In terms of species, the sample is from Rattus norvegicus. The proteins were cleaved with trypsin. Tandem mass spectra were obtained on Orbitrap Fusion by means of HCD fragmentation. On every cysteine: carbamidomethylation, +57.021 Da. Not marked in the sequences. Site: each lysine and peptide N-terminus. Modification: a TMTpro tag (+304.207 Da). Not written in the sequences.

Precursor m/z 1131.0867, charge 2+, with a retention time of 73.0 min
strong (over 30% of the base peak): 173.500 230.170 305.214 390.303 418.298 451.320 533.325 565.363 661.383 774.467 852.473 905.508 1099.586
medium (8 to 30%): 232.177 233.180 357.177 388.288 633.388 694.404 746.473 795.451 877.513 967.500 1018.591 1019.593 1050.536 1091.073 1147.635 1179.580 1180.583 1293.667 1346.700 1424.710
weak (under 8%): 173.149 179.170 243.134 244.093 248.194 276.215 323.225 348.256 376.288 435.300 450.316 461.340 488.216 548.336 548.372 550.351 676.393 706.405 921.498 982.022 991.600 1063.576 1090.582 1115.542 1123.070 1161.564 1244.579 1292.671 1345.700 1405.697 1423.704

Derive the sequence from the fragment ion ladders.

Neutral precursor mass: 2260.159 Da, from m/z 1131.0867 at charge 2+.

From the C-terminus, the y series, with water plus one proton (19.018) as its origin:
y1 451.320: +432.302 = K(+304.21)
y2 565.363: +114.043 = N
y3 694.404: +129.041 = E
y4 795.451: +101.047 = T
y5 852.473: +57.022 = G
y6 967.500: +115.027 = D
Step from the last y ion to MH+: 1293.67 = an unresolved gap

b series, N-terminal residue first, counted from a proton (1.007):
b1 418.298: +417.291 = L/I with the terminal +304.21
b2 533.325: +115.027 = D
b3 661.383: +128.058 = Q
b4 774.467: +113.084 = L/I
b5 905.508: +131.041 = M
b6 1018.591: +113.083 = L/I
b7 1147.635: +129.044 = E

Joining the ladders at b 1147.635 and y 967.500: 147.04 = M(+15.99)

For the matched peptide, IDQLMIEM[Oxidation]DGTENK, the calculated mass is 2260.158 Da. These steps cannot tell L from I.

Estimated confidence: 0.99
Assigned peaks:
451.320 y1 +K
565.363 y2 +N
694.404 y3 +E
795.451 y4 +T
852.473 y5 +G
967.500 y6 +D
418.298 b1 +I
533.325 b2 +D
661.383 b3 +Q
774.467 b4 +L
905.508 b5 +M
1018.591 b6 +I
1147.635 b7 +E
548.336 y2-NH3
676.393 y3-H2O
1050.536 y7-CH4SO
1179.580 y8-CH4SO
1292.671 y9-CH4SO
1423.704 y10-CH4SO
1345.700 b9-CH4SO
390.303 a1
633.388 a3
746.473 a4
877.513 a5
243.134 internal IE
244.093 internal DQ
357.177 internal DQL
488.216 internal DQLM
305.214 intact tag
1019.593 b6 13C
1180.583 y8-CH4SO 13C
1346.700 b9-CH4SO 13C
1424.710 y10-CH4SO 13C